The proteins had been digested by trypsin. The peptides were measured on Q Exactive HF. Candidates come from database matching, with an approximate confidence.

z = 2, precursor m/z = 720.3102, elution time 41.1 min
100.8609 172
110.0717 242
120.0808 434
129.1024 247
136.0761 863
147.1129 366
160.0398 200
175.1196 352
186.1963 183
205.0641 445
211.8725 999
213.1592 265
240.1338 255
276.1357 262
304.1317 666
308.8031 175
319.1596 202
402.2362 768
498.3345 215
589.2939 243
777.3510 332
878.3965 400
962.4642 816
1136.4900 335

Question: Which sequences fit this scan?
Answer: M(ox)GVEETGMGNVGDK 0.99

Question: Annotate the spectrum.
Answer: 129.1024 y1-H2O, 147.1129 y1, 205.0641 b2, 240.1338 b3-CH4SO, 276.1357 a3, 304.1317 b3, 319.1596 y3, 589.2939 y6, 777.3510 y8, 878.3965 y9, 1136.4900 y11